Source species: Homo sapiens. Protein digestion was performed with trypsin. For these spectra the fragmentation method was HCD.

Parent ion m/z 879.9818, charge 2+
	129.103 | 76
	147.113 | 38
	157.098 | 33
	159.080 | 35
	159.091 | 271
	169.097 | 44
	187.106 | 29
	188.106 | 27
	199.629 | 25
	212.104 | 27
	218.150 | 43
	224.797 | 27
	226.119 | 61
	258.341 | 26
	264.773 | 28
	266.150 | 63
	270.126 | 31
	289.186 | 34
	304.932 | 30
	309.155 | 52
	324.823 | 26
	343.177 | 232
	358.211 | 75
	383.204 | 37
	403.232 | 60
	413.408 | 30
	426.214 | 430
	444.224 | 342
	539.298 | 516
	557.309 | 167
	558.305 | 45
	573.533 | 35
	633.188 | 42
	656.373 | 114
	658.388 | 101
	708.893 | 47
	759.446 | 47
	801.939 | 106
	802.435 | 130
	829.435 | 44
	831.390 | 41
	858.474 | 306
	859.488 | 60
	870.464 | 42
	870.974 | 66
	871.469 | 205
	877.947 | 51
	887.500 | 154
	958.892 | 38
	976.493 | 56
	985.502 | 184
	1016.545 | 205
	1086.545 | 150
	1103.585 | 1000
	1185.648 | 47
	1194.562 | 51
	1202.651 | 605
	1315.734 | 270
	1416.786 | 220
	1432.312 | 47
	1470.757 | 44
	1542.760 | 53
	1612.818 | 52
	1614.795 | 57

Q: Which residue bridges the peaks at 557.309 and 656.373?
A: Peak-to-peak difference 99.064; matches valine (V), residue mass 99.068.

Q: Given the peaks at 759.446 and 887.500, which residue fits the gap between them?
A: The distance between the peaks is 128.054, which fits the residue mass of glutamine (Q), 128.059.

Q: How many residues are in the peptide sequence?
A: Peptide length = 15 residues.

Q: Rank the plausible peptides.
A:
  (carb)-LWTLVSEQTRVNAAK | 99%

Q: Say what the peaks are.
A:
1103.59,y10
1202.65,y11
539.30,b4-H2O
426.21,b3-H2O
444.22,b3
159.09,W immonium
1315.73,y12
343.18,b2
1416.79,y13
1016.55,y9
871.47,precursor-NH3++
557.31,b4
887.50,y8
1086.55,y10-NH3
802.44,y14++ 13C
656.37,b5
801.94,y14++
658.39,y6
129.10,a1
870.97,precursor-H2O++
403.23,y4
1612.82,b14
759.45,y7
708.89,y13++
1470.76,b12
169.10,int(VS-H2O)
218.15,y2
870.46,y8-NH3
147.11,y1
289.19,y3
157.10,b1
187.11,int(VS)